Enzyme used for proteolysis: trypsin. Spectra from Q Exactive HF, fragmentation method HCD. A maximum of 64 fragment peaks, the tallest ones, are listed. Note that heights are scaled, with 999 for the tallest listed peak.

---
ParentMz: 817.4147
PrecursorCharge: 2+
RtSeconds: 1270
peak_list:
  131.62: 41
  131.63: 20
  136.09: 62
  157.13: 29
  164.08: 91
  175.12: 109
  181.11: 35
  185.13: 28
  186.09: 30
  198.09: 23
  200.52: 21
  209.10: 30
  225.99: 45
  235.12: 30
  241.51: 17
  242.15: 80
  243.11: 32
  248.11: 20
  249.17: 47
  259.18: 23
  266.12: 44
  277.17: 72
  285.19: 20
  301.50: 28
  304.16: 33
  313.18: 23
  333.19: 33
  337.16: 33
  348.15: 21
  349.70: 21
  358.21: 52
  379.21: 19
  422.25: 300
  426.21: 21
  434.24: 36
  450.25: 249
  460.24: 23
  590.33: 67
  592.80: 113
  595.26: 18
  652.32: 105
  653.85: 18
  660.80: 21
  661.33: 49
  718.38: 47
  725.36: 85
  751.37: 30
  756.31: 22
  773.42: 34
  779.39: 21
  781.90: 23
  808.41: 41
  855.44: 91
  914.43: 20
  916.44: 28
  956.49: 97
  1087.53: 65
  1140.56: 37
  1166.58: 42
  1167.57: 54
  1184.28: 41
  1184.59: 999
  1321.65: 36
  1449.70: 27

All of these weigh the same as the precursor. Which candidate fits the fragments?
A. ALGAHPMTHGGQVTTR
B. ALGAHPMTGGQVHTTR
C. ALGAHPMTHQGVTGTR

Answer: C
Ion types: b and y; matched: 18 for A, 16 for B and 21 for C.

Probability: 0.99
Explained peaks: 157.13 a2; 175.12 y1; 181.11 int. AH-CO; 185.13 b2; 186.09 int. QG; 209.10 int. AH; 235.12 int. HP; 242.15 b3; 266.12 int. HQ; 285.19 a4; 313.18 b4; 333.19 y3; 379.21 int. LGAH; 422.25 a5; 434.24 y4; 450.25 b5; 590.33 y6; 592.80 y11^2+; 652.32 y12-H2O^2+; 661.33 y12^2+; 718.38 y7; 725.36 y14^2+; 779.39 b8; 781.90 y15^2+; 808.41 precursor-H2O^2+; 855.44 y8; 916.44 b9; 956.49 y9; 1087.53 y10; 1166.58 y11-H2O; 1167.57 y11-NH3; 1184.59 y11; 1321.65 y12; 1449.70 y14